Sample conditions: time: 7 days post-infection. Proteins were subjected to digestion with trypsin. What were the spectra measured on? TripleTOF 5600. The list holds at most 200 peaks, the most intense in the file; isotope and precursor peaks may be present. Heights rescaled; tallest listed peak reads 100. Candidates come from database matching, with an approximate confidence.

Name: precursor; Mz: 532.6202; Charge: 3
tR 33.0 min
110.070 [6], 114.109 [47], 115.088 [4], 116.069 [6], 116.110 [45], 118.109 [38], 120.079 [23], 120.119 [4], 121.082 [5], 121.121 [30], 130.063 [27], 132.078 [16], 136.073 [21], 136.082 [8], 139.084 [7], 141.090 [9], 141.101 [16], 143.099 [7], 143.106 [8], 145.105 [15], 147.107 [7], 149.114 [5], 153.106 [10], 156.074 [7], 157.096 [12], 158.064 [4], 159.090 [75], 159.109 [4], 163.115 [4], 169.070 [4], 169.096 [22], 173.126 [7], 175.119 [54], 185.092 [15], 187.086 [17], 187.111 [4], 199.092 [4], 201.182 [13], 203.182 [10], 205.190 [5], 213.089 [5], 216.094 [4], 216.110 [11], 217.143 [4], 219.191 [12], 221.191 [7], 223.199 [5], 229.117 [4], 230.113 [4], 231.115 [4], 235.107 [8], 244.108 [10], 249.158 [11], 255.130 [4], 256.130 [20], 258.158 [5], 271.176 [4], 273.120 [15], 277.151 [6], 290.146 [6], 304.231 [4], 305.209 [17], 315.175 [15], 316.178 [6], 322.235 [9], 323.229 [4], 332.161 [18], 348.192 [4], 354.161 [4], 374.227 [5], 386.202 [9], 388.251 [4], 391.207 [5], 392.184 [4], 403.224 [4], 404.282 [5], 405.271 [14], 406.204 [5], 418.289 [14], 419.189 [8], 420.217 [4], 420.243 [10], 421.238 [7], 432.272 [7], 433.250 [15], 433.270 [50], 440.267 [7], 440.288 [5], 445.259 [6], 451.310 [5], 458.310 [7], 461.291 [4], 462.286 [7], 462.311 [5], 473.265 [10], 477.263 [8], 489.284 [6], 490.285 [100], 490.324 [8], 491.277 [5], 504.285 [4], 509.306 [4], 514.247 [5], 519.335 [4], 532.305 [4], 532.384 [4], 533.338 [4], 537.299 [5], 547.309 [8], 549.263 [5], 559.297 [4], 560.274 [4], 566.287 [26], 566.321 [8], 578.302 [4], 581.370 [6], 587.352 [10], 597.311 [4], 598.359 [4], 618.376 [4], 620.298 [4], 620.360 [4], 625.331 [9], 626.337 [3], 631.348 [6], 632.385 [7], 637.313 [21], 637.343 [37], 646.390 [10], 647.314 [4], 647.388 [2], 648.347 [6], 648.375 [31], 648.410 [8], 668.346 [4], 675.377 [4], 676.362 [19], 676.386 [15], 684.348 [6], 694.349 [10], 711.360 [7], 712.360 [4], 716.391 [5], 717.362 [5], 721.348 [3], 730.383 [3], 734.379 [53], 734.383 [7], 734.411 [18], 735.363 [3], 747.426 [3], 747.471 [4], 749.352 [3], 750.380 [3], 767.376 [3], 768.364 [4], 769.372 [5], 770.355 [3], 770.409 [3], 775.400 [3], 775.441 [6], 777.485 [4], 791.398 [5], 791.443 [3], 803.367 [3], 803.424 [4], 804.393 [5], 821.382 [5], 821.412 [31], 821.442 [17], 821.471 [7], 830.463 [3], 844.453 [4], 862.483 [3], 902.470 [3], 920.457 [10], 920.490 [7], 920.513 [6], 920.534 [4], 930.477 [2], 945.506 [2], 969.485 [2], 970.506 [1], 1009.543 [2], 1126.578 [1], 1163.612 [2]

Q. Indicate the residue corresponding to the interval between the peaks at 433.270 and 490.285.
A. A gap of 57.015 fits glycine (G), residue mass 57.021.

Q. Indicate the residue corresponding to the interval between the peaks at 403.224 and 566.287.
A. The gap amounts to 163.063; the matching residue is tyrosine (Y) at residue mass 163.063.

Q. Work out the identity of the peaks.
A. 175.119 -> y1+ | 290.146 -> y2+ | 403.224 -> y3+ | 566.287 -> y4+ | 637.343 -> y5+ | 734.383 -> y6+ | 821.412 -> y7+ | 920.490 -> y8+ | 433.270 -> b1+ | 490.285 -> b2+ | 676.362 -> b3+ | 775.441 -> b4+ | 862.483 -> b5+ | 273.120 -> y2-NH3+ | 386.202 -> y3-NH3+ | 549.263 -> y4-NH3+ | 620.298 -> y5-NH3+ | 717.362 -> y6-NH3+ | 804.393 -> y7-NH3+ | 902.470 -> y8-H2O+ | 473.265 -> b2-NH3+ | 844.453 -> b5-H2O+ | 405.271 -> a1+ | 648.375 -> a3+ | 256.130 -> internal SPA | 332.161 -> internal PAY | 348.192 -> internal AYL | 392.184 -> internal YLD | 419.189 -> internal SPAY | 560.274 -> internal PAYLD | 136.073 -> Y immonium | 159.090 -> W immonium | 114.109 -> reporter ion | 116.110 -> reporter ion | 118.109 -> reporter ion | 120.119 -> reporter ion | 121.121 -> reporter ion

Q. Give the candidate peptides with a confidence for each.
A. [iTRAQ8plex]-QGWVSPAYLDR
Confidence: 99%
Other possibilities: -

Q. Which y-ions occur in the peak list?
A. y1, y2, y3, y4, y5, y6, y7 and y8.

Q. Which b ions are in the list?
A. b1, b2, b3, b4 and b5.

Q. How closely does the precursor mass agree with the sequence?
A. The deviation from the calculated m/z of 532.6210 is -1.4 ppm.